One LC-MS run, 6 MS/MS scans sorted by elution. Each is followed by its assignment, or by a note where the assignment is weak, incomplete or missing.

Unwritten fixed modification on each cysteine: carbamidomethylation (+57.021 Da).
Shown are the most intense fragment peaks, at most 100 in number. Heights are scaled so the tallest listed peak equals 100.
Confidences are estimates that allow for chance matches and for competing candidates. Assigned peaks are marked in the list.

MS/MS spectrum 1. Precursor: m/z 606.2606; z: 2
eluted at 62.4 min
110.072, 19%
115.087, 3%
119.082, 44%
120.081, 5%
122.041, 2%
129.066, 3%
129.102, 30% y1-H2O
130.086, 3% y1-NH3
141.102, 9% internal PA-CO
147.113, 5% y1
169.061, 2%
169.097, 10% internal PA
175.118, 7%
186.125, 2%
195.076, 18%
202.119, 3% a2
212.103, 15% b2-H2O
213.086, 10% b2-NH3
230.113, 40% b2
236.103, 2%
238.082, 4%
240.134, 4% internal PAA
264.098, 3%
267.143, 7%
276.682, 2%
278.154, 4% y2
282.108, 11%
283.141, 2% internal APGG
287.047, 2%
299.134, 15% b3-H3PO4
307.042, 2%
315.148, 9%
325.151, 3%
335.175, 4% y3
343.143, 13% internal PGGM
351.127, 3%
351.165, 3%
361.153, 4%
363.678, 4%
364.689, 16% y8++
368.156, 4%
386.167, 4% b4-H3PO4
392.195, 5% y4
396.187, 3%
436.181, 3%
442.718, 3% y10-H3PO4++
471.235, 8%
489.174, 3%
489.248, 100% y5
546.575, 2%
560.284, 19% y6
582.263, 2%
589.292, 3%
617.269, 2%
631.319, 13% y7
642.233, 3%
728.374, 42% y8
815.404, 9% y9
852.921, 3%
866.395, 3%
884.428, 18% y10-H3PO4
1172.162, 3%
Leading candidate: TQS[Phospho]SPAAPGGMK
Confidence: secure, 98%
Bonds covered: 10 of 11 | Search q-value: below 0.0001 | From protein: Histone deacetylase 5 (HDAC5, Q9UQL6)

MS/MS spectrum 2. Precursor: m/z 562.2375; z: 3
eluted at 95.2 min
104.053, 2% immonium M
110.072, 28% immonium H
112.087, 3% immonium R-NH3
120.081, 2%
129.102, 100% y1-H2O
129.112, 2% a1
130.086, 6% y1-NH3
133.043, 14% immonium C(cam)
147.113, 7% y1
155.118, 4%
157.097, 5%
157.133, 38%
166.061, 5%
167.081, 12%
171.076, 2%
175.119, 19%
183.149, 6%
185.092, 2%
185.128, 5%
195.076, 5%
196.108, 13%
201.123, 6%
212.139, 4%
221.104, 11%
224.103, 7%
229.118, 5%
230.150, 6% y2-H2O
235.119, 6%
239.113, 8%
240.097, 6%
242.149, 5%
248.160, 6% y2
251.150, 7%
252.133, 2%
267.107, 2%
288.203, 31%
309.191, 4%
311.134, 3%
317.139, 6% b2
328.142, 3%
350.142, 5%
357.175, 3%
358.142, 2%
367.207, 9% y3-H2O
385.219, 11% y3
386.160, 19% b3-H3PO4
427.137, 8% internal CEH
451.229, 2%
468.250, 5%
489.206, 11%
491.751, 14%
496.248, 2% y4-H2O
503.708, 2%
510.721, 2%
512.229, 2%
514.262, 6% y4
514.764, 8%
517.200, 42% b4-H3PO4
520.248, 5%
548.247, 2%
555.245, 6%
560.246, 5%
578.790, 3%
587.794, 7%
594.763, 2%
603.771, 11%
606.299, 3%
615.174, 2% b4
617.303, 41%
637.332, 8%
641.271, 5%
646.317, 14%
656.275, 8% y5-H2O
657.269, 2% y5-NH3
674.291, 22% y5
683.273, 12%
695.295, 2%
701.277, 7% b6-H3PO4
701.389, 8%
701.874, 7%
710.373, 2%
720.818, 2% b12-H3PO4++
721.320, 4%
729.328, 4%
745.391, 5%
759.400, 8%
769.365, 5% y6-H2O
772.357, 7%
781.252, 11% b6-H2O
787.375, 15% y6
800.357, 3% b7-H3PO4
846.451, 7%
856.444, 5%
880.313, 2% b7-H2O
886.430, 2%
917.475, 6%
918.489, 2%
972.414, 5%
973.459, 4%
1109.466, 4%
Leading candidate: RCS[Phospho]MPSVICEHTK
Confidence: secure, 99%
Bonds covered: 8 of 12 | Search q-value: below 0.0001 | From protein: Ankyrin repeat domain-containing protein 12 (ANKRD12, Q6UB98)

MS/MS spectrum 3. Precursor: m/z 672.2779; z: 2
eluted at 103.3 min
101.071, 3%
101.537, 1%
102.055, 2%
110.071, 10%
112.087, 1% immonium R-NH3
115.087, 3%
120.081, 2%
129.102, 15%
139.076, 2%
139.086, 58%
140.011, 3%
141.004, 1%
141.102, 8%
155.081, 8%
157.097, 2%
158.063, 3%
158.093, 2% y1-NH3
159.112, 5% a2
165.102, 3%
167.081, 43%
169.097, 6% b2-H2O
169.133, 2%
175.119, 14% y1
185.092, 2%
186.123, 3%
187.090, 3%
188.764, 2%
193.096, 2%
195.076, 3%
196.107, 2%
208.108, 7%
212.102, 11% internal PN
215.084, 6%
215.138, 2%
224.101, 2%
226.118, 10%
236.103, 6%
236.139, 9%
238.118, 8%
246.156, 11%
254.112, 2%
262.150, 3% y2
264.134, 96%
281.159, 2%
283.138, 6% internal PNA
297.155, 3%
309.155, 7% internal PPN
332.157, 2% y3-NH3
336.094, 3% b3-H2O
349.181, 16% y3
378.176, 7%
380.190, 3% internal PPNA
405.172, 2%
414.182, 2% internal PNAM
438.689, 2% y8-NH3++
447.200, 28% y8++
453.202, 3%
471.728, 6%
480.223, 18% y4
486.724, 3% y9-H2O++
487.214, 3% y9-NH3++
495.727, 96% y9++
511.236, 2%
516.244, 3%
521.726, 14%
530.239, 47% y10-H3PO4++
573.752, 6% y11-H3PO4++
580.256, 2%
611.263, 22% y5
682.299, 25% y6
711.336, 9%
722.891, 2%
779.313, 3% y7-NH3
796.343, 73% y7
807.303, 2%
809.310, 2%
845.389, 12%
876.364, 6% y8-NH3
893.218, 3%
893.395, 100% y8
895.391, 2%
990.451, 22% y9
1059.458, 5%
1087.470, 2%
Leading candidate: VSS[Phospho]PPNAMMSSR
Confidence: probable, 95%
Bonds covered: 9 of 11 | From protein: Nuclear receptor coactivator 3 (NCOA3, Q9Y6Q9)

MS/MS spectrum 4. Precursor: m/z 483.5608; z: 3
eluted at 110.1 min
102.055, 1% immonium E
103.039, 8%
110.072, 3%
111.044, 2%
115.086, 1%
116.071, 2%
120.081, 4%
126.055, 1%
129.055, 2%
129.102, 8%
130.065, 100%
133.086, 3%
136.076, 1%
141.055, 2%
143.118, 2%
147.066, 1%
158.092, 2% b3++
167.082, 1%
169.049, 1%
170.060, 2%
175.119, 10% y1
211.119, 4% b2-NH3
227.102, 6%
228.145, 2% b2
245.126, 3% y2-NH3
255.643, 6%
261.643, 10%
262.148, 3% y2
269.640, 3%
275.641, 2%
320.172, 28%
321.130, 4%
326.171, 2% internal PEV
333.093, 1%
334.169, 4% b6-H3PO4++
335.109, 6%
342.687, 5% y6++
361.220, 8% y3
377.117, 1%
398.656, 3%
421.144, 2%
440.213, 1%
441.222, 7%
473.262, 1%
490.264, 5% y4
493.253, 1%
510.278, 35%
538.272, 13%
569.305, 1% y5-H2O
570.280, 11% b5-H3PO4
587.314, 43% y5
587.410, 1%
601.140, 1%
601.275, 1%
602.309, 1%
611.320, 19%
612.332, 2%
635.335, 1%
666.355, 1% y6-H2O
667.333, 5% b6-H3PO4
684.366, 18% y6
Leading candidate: ARSWS[Phospho]PPPEVSR
Confidence: favoured, 70%
Competing matches: ARS[Phospho]WSPPPEVSR, outside chance, 25%
The doubt is over which residue is modified.
From protein: Acetyl-coenzyme A synthetase, cytoplasmic (ACSS2, Q9NR19)

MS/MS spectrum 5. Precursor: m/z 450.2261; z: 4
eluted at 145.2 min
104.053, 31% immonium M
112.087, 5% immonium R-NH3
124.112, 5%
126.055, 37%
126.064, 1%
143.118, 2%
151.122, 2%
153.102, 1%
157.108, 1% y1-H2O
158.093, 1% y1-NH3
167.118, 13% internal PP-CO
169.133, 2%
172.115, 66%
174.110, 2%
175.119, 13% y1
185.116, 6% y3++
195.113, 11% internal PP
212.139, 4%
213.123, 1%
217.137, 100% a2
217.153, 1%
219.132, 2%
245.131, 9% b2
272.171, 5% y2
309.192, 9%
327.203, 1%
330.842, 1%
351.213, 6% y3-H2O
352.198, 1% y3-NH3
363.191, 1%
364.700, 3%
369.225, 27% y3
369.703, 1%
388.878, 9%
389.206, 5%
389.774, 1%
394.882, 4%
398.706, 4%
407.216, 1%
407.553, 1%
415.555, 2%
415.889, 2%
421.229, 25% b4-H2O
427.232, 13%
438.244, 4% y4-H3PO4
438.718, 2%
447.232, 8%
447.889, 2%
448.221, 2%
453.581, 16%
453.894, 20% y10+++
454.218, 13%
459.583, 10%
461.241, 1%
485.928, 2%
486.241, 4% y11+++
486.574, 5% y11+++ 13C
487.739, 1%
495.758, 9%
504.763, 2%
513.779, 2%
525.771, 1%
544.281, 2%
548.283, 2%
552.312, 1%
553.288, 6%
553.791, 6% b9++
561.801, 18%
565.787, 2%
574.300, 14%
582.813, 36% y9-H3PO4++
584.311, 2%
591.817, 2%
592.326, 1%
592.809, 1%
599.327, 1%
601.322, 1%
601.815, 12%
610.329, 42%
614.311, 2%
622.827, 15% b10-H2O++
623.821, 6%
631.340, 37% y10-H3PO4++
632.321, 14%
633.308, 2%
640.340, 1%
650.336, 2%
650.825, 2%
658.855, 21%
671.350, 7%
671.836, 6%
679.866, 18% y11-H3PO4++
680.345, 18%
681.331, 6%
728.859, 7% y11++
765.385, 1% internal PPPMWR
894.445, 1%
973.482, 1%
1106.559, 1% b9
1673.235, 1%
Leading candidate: MLPPPPMWRRS[Phospho]PPR
Confidence: secure, 99%
Bonds covered: 7 of 13 | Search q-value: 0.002 | From protein: RNA-binding protein with serine-rich domain 1 (RNPS1, Q15287)

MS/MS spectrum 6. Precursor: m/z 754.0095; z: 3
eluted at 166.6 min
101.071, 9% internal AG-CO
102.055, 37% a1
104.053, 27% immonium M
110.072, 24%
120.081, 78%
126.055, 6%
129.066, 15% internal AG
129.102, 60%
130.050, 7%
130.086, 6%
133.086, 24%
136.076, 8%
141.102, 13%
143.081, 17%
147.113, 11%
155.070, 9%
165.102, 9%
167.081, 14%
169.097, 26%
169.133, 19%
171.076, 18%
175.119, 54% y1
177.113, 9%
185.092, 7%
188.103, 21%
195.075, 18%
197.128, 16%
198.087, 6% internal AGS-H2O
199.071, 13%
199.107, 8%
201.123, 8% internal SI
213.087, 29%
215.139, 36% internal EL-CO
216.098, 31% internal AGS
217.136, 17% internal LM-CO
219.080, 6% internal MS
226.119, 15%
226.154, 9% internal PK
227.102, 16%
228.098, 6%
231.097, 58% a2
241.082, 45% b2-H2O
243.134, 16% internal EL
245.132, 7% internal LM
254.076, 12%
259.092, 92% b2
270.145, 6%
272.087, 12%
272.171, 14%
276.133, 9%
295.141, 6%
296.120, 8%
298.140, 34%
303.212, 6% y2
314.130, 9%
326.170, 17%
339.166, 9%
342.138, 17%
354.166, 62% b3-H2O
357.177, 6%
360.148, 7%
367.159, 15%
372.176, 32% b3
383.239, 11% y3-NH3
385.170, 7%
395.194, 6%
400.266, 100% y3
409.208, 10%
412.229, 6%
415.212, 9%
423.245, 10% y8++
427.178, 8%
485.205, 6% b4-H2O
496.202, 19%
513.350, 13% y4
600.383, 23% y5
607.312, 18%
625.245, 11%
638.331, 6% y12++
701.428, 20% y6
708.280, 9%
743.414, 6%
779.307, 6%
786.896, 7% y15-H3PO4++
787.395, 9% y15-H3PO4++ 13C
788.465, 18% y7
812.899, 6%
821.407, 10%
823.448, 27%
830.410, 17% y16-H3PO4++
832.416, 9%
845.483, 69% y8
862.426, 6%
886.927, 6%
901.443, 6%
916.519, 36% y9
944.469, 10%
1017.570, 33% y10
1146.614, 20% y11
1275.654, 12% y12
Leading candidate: EELMSS[Phospho]DLEETAGSTSIPKR
Confidence: probable, 90%
Competing matches: EELMS[Phospho]SDLEETAGSTSIPKR, outside chance, 5%
The doubt is over which residue is modified.
Bonds covered: 14 of 19 | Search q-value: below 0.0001 | From protein: Nucleolar protein 56 (NOP56, O00567)

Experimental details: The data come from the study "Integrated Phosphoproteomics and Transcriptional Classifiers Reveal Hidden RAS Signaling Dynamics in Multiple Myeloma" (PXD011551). Sample: Homo sapiens. Cells lysed in guanidine HCl, trypsin digested, desalted on C18, phosphopeptides enriched by Fe3+-IMAC; nanoLC 3.5 h gradient on C18, Q Exactive Plus, data-dependent HCD, label-free. Experimental condition: health: multiple myeloma; strain: AMO-1; extract: phosphopeptide enrichment (Fe3+-IMAC). enzyme=trypsin. Instrument and fragmentation method: Q Exactive Plus, HCD.